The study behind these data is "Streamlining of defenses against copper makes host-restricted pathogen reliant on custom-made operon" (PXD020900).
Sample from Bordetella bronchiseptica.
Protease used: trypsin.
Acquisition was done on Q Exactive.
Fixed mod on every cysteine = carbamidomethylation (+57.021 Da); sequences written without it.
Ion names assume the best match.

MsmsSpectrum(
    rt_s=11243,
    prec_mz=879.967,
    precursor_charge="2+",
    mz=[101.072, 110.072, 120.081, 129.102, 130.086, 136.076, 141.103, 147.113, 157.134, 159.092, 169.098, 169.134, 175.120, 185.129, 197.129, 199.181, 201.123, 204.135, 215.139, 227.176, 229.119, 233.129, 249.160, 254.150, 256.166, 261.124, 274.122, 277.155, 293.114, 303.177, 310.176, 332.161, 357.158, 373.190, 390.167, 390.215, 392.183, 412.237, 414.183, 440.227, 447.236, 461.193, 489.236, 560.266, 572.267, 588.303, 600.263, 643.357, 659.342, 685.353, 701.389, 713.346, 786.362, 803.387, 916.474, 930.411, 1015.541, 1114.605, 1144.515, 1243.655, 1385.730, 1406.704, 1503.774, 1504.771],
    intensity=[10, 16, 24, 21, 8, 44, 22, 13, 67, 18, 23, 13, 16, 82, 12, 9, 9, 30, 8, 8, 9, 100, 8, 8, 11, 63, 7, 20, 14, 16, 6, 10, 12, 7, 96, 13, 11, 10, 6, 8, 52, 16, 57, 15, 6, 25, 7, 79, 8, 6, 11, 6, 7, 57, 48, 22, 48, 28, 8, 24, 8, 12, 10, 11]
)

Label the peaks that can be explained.
ion	m/z
y1-18	129.10
y1-17	130.09
immonium Y	136.08
internal-AP-28	141.10
y1	147.11
a2	157.13
immonium W	159.09
internal-AP	169.10
internal-PV-28	169.13
b2	185.13
internal-PV	197.13
internal-EV-28	201.12
y2	204.14
internal-EV	229.12
internal-PY-28	233.13
internal-PVG	254.15
b3	256.17
internal-PY	261.12
internal-IC	274.12
internal-YE	293.11
internal-APY	332.16
internal-CPV	357.16
y3-17	373.19
internal-PYE	390.17
y3	390.22
internal-YEV	392.18
internal-CPVG	414.18
y4	447.24
internal-PYEV	489.24
internal-PYEVV	588.30
y6	643.36
internal-PYEVVI	701.39
y7-17	786.36
y7	803.39
y8	916.47
y9	1015.54
y10	1114.61
y11	1243.66
y13	1503.77
y13 iso1	1504.77

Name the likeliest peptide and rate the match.
AIAPYEVVICPVGWGK
Assignment confidence: 0.99

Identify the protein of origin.
Proline--tRNA ligase (proS, Q7WFN9), residues 473 to 488.

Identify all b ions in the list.
b2 and b3.

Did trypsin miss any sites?
Zero missed sites.

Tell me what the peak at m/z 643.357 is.
At m/z 643.357: y6, corresponding to the last 6 residues (PVGWGK), charge 1+.